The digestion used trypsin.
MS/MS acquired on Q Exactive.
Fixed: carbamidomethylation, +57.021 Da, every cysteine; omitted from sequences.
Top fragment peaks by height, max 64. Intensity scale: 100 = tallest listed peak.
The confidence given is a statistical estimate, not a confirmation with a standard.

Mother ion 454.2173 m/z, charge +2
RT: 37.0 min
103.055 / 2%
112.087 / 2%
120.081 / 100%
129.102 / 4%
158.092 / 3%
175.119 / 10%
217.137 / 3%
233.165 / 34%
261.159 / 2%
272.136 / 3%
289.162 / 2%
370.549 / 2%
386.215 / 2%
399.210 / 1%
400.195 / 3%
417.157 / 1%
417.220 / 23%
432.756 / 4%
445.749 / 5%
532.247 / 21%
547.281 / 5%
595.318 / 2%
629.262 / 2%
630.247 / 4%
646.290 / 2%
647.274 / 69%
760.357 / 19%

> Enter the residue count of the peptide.
The peptide is 7 residues long.

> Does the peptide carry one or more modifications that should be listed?
Modifications to report: none.

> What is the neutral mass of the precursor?
Subtract 1.00728 from the m/z and multiply the result by 2: 906.420 Da.

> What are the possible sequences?
FLDDQNR [very high]

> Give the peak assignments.
- y1+ +R, 175.119
- y2+ +N, 289.162
- y3+ +Q, 417.220
- y4+ +D, 532.247
- y5+ +D, 647.274
- y6+ +L, 760.357
- b2+ +FL, 261.159
- y1-NH3+, 158.092
- y2-NH3+, 272.136
- y3-H2O+, 399.210
- y3-NH3+, 400.195
- y5-H2O+, 629.262
- y5-NH3+, 630.247
- a2+, 233.165
- imm. R-NH3, 112.087
- imm. F, 120.081

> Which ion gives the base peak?
The identity of the m/z 120.081 peak is imm. F: the immonium ion of phenylalanine.

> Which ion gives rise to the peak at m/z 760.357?
The peak at m/z 760.357 comes from y6+, that is, the last 6 residues (LDDQNR), charge 1+.